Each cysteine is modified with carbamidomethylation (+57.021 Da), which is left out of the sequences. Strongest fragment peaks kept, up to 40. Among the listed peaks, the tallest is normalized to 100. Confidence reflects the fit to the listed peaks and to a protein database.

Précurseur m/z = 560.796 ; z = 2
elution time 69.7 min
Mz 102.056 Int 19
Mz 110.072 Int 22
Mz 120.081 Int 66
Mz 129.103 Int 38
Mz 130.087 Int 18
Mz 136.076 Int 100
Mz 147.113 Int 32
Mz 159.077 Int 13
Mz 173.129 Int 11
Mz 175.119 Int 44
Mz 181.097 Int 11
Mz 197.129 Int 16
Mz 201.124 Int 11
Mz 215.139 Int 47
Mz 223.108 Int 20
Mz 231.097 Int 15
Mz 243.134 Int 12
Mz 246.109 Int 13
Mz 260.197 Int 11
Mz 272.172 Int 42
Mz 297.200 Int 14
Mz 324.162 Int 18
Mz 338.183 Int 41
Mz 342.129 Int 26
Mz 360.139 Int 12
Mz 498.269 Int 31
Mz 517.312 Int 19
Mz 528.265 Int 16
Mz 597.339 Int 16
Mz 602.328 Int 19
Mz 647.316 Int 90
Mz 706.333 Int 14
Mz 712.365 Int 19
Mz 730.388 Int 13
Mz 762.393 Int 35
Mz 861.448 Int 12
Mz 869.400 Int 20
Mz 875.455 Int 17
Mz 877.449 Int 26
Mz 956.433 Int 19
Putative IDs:
1. TGSLNMTLQR: 0.75
Observed mass: 1119.577 Da
Assignments: y1 at 175.119, y6 at 762.393, y4 at 517.312, b2 at 159.077, b3 at 246.109

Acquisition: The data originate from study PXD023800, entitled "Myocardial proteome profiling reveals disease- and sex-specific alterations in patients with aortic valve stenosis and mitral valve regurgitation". The material is from Homo sapiens. enzyme=trypsin. Ion dissociation was performed by HCD.